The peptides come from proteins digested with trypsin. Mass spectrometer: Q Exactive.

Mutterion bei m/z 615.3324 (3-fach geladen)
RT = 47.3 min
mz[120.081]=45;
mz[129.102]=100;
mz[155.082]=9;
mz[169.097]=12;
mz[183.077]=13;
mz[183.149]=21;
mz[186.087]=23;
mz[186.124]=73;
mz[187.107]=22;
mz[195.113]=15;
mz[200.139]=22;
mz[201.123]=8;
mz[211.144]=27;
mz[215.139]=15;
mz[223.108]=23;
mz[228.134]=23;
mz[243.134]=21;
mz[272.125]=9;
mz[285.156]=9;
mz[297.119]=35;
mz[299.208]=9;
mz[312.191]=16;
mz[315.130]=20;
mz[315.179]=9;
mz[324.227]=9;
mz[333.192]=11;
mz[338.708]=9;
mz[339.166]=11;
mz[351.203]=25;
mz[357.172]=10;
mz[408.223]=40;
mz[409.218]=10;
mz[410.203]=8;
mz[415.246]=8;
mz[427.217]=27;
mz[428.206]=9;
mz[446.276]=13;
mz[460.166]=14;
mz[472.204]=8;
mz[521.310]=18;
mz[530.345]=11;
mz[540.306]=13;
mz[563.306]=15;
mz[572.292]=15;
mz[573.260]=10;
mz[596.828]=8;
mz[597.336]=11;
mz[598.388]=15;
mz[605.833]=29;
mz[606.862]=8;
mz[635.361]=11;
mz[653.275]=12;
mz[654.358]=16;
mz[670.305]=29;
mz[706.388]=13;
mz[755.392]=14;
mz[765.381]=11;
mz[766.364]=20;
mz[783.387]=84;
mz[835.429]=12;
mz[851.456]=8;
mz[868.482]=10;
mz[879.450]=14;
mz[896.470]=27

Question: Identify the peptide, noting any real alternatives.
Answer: LPITDNELIEANLGKFG
Est. probability: 0.99
Close rivals: none in contention

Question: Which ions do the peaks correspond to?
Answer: 120.081 = imm. F, 183.149 = a2, 211.144 = b2, 223.108 = y2, 285.156 = internal NLG, 297.119 = internal EAN-H2O, 299.208 = internal LGK, 312.191 = internal PIT, 315.130 = internal EAN, 324.227 = b3, 333.192 = y3-H2O, 351.203 = y3, 408.223 = y4, 409.218 = y8-H2O++, 427.217 = internal PITD, 446.276 = internal LGKF, 460.166 = internal TDNE, 472.204 = internal DNEL, 521.310 = y5, 540.306 = b5, 670.305 = internal PITDNE, 706.388 = y7, 755.392 = a7, 765.381 = b7-H2O, 766.364 = b7-NH3, 783.387 = b7, 835.429 = y8, 868.482 = a8, 879.450 = b8-NH3, 896.470 = b8